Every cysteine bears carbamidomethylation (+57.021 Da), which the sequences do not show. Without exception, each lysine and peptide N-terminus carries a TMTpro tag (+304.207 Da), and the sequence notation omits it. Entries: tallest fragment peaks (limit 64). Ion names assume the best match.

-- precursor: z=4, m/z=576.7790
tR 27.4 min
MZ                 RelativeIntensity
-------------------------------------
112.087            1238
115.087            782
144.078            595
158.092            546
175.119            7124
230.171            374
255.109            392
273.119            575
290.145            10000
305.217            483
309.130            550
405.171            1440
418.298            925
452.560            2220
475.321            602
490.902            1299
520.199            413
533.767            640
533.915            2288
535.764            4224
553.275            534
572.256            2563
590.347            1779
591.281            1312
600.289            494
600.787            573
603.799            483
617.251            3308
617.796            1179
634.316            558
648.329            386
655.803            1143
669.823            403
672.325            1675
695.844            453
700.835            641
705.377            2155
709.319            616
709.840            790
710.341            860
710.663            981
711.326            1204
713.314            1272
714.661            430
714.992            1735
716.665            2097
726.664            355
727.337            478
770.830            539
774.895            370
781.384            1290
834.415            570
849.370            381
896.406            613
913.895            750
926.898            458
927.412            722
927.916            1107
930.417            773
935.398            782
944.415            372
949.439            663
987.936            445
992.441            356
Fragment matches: y1 175.119; y2 290.145; y3 405.171; y4 520.199; y5 617.251; y5++ 309.130; y9++ 535.764; y10++ 600.289; y11+++ 452.560; y12+++ 490.902; y13+++ 533.915; y14+++ 572.256; b1 418.298; b2 475.321; b3 590.347; b4 705.377; b5 834.415; b6 949.439; b7++ 553.275; b8++ 617.796; b10++ 709.840; b15+++ 672.325; b16+++ 710.663; y1-NH3 158.092; y2-NH3 273.119; y10-H2O++ 591.281; y11-NH3++ 669.823; y12-NH3++ 727.337; y14-NH3++ 849.370; y16-NH3++ 935.398; b10-H2O++ 700.835; R-NH3 immonium 112.087; tag ion 305.217; y10++ M+1 600.787; b10++ M+1 710.341
Leading candidate: LGDDEDREPSLRPDDDR
Confidence: near certain, 99%
PTMs: only the fixed ones | Elemental formula: C87[13C]7H151N27[15N]2O38 | Precursor mass error: -3.5 ppm | Matched intensity: 72% | Cleavages seen: 14 of 16 | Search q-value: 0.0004 | Organism: Homo sapiens

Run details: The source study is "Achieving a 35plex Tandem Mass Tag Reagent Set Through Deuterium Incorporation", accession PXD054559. Taxon: Homo sapiens. Digestion enzyme: trypsin. Acquired with HCD fragmentation.